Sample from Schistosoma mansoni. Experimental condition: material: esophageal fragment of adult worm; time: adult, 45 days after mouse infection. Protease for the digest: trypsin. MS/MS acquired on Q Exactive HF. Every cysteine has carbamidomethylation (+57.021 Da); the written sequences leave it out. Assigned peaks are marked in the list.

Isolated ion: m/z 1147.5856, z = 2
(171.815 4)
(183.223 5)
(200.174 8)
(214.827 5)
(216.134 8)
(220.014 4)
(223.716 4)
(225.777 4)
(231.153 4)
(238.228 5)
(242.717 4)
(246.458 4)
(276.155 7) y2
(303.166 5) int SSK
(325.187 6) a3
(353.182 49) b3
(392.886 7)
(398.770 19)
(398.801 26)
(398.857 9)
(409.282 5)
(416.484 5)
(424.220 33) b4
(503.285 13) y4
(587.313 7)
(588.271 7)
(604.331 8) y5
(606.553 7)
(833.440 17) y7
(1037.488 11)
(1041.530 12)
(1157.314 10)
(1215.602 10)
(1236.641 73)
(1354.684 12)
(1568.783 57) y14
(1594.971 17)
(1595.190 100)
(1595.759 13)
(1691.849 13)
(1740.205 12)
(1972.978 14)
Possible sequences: {"[-17.0265]-QQIASSKPVHDTSVTQTNIEK": 0.90}
Modifications: cyclisation to pyroglutamate on the N-terminus
Molecular formula: C97H160N28O36
Monoisotopic mass: 2293.1550 Da
Precursor error: +0.7 ppm
Bonds covered: 7 of 20
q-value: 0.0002
Protein: Putative vesicle-associated membrane protein (Vamp) (G4VKP4)
Protein positions: 260-280
Taxon: Schistosoma mansoni
Measured neutral mass: 2293.157 Da
Residues the ladder does not order: Q1-I3, S5-K7, P8-V14, T15-Q16, N18-I19, E20-K21